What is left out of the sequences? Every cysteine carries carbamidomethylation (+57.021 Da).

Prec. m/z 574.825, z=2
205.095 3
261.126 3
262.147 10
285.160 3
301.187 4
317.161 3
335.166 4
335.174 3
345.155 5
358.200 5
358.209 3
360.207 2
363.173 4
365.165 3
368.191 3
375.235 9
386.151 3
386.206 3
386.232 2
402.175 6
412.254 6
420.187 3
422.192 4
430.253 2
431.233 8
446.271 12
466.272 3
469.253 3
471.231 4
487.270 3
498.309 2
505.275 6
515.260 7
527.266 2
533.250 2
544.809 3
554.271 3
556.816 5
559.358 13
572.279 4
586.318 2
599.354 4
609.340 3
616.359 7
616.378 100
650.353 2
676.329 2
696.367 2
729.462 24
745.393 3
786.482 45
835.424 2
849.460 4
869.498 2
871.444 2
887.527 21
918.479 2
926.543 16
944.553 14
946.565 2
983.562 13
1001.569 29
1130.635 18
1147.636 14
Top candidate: FGGTGLGLAISR
Chance of being right: 99%
Competing matches: n/a
Modifications: none
Elemental formula: C51H85N15O15
Backbone bonds with an ion: 10 of 11
Precursor neutral mass: 1147.635 Da
Order taken from the database: S11-R12
Fragment matches: y2 +SR 262.147, y3 +I 375.235, y4 +A 446.271, y5 +L 559.358, y6 +G 616.378, y7 +L 729.462, y8 +G 786.482, y9 +T 887.527, y10 +G 944.553, y11 +G 1001.569, b2 +FG 205.095, b5 +GTG 420.187, y3-NH3 358.209, y6-NH3 599.354, y10-H2O 926.543, y11-H2O 983.562, b4-H2O 345.155, b5-H2O 402.175, b6-H2O 515.260, b7-H2O 572.279, b10-H2O 869.498

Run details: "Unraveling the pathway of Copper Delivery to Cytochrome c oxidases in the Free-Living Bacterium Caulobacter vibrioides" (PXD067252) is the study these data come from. Sample organism: Caulobacter vibrioides NA1000. Sample details: strain: NA1000; material: whole cells. The sample was digested using trypsin. The peptides were measured on timsTOF Pro.